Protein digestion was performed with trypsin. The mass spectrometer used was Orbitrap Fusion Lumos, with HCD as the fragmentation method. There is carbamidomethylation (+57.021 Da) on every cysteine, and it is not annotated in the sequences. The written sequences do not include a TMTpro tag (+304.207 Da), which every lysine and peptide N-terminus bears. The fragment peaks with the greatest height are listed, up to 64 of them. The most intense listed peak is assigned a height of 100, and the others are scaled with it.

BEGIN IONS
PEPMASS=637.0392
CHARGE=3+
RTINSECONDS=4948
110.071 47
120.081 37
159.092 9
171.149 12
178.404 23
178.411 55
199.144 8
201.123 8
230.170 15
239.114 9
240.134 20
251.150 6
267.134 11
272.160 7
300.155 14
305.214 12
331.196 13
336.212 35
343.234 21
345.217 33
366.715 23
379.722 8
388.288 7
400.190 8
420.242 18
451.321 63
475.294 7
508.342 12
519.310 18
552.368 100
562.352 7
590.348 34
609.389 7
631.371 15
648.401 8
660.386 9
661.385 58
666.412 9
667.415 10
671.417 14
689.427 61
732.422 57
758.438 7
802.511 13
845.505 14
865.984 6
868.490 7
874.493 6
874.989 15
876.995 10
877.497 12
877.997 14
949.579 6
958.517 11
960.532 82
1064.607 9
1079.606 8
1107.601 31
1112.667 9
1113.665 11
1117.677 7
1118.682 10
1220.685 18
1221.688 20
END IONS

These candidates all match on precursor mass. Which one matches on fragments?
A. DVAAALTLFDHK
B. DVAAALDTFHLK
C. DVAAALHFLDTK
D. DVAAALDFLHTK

Result: D, DVAAALDFLHTK.

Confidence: 99%
Explained peaks: y1 451.32, y2 552.37, y3 689.43, y3 2+ 345.22, y4 802.51, y5 949.58, y5 2+ 475.29, y6 1064.61, y9 2+ 660.39, b1 420.24, b2 519.31, b3 590.35, b4 661.39, b5 732.42, b6 845.51, b7 960.53, b8 1107.60, b9 1220.69, y3-H2O 671.42, y3-H2O 2+ 336.21, a3 562.35, a8 1079.61, internal-HT 239.11, internal-LH 251.15, internal-ALD 300.16, immonium H 110.07, immonium F 120.08, whole tag 305.21, b9 M+1 1221.69